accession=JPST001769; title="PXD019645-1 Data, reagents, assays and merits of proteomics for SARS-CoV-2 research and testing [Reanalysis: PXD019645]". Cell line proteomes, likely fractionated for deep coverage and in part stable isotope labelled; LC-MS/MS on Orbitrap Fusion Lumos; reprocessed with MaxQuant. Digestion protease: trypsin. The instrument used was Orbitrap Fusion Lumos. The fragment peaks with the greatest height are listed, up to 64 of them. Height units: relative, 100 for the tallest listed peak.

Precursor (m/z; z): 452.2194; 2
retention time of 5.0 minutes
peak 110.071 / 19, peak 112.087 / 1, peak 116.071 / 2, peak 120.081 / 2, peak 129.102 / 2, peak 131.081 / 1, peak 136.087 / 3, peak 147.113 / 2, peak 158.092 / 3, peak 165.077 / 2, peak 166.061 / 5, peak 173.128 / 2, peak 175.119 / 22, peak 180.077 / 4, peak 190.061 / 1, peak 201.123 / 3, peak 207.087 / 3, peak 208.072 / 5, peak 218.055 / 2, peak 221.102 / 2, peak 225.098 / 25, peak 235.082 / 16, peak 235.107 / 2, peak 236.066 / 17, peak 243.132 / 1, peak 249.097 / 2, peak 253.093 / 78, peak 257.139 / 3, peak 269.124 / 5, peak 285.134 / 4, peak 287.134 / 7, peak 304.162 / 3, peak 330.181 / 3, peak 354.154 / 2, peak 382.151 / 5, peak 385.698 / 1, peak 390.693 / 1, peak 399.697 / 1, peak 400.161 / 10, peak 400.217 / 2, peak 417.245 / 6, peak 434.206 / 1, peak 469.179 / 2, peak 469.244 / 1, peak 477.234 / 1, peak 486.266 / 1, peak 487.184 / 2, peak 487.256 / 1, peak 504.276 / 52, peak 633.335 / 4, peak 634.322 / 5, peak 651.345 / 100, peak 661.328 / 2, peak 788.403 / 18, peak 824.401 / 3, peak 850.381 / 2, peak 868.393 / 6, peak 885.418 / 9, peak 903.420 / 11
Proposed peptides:
* DHFSIER: near certain
Formula: C39H58N12O13
Bonds covered: 6 of 6
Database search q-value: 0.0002
Order taken from the database: none
Fragment annotation: [(175.119, "y1+ +R"), (304.162, "y2+ +E"), (417.245, "y3+ +I"), (504.276, "y4+ +S"), (651.345, "y5+ +F"), (788.403, "y6+ +H"), (253.093, "b2+ +DH"), (400.161, "b3+ +F"), (158.092, "y1-NH3+"), (287.134, "y2-NH3+"), (400.217, "y3-NH3+"), (486.266, "y4-H2O+"), (633.335, "y5-H2O+"), (634.322, "y5-NH3+"), (385.698, "y6-H2O++"), (235.082, "b2-H2O+"), (382.151, "b3-H2O+"), (469.179, "b4-H2O+"), (225.098, "a2+"), (173.128, "internal SI-CO"), (201.123, "internal SI"), (235.107, "internal FS"), (243.132, "internal IE"), (257.139, "internal HF-CO"), (285.134, "internal HF"), (477.234, "internal FSIE"), (110.071, "immonium H"), (112.087, "immonium R-NH3"), (120.081, "immonium F")]